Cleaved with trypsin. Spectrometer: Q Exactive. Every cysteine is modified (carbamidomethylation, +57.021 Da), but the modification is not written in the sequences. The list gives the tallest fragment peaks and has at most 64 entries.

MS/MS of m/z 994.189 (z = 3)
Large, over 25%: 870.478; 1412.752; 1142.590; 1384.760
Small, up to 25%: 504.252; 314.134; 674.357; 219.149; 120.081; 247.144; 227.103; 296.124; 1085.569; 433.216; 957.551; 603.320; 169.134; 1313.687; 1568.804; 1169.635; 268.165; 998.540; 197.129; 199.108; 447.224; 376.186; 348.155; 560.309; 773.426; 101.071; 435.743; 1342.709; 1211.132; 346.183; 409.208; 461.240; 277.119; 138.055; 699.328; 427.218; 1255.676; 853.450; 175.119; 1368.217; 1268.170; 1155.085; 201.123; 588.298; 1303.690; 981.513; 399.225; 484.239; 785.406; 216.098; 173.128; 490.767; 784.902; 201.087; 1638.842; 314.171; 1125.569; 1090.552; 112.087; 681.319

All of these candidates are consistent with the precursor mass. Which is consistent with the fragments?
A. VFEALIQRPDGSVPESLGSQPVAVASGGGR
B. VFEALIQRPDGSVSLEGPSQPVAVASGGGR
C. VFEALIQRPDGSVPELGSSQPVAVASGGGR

Answer: A (VFEALIQRPDGSVPESLGSQPVAVASGGGR).

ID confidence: high
Peak annotations: immonium Q = 101.071 | immonium R-NH3 = 112.087 | immonium F = 120.081 | internal-VP-CO = 169.134 | internal-SL-CO = 173.128 | y1 = 175.119 | internal-VP = 197.129 | internal-PE-CO = 199.108 | internal-EA = 201.087 | internal-SL = 201.123 | internal-SQ = 216.098 | a2 = 219.149 | internal-PE = 227.103 | b2 = 247.144 | internal-PVA = 268.165 | internal-FE = 277.119 | internal-PES-H2O = 296.124 | internal-PES = 314.134 | internal-EAL = 314.171 | y4 = 346.183 | internal-FEA = 348.155 | b3 = 376.186 | internal-PESL = 427.218 | y5 = 433.216 | y10^2 = 435.743 | b4 = 447.224 | internal-FEAL = 461.240 | internal-PESLG = 484.239 | y11-H2O^2 = 490.767 | y6 = 504.252 | b5 = 560.309 | y7 = 603.320 | y8 = 674.357 | y9 = 773.426 | y17^2 = 784.902 | y17^2 13C = 785.406 | y10-NH3 = 853.450 | y10 = 870.478 | b8 = 957.551 | y11-NH3 = 981.513 | y11 = 998.540 | y12 = 1085.569 | y23^2 = 1090.552 | y13-NH3 = 1125.569 | y13 = 1142.590 | b10 = 1169.635 | y25^2 = 1211.132 | y14 = 1255.676 | b12 = 1313.687 | y15 = 1342.709 | a13 = 1384.760 | b13 = 1412.752 | y17 = 1568.804 | b15 = 1638.842